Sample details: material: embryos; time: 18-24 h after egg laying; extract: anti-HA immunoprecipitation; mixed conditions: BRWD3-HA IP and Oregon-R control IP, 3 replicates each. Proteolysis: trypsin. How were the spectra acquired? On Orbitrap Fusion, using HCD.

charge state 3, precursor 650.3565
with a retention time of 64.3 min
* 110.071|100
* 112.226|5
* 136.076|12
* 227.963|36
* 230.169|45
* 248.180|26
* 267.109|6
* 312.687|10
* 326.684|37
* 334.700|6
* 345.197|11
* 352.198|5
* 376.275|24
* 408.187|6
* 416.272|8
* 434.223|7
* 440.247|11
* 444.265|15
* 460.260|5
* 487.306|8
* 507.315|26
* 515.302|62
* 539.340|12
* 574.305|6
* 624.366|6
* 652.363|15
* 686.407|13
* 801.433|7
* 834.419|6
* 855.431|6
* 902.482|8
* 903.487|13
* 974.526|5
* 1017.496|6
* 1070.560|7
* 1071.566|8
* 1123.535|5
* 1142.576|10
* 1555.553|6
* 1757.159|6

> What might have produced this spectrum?
(tmt)-DVAHLNPATDFYK(tmt) - 99%

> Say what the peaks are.
immonium H at 110.071, immonium Y at 136.076, cleaved tag at 230.169, b4++ at 326.684, b1 at 345.197, y1 at 376.275, a2 at 416.272, b6++ at 440.247, b2 at 444.265, a3 at 487.306, b3 at 515.302, y2 at 539.340, a4 at 624.366, b4 at 652.363, y3 at 686.407, y4 at 801.433, y5 at 902.482

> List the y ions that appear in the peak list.
y1, y2, y3, y4 and y5.